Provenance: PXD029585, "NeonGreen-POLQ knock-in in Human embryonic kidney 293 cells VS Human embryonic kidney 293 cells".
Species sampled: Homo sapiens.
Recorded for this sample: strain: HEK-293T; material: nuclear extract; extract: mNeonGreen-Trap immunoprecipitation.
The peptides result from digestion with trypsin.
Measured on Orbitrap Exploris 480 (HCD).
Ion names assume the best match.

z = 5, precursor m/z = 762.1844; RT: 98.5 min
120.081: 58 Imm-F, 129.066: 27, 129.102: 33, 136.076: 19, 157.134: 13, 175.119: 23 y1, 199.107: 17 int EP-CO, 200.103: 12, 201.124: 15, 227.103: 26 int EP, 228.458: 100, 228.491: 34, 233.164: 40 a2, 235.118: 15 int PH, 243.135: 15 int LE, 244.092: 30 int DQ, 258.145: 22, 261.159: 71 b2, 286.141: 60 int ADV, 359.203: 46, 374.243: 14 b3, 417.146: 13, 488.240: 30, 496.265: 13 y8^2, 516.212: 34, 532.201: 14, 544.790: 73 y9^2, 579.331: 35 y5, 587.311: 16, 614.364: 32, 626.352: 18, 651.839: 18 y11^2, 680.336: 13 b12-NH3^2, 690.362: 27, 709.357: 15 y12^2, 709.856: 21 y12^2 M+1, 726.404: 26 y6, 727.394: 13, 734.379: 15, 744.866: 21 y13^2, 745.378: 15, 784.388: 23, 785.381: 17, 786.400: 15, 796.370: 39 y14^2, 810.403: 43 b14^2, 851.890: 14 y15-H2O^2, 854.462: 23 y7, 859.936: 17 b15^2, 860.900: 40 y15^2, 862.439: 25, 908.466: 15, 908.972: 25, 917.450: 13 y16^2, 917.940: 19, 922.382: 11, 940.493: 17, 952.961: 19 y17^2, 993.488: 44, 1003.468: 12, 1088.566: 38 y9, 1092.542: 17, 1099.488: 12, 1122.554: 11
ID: LFLFGEEPSKLDQDVLAALECADVDPHQFPAVHR
Match confidence: very strong
PTMs: none; Precursor error: +2.2 ppm; Explained intensity: 51%; Bonds covered: 17 of 33; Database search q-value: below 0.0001; Organism: Homo sapiens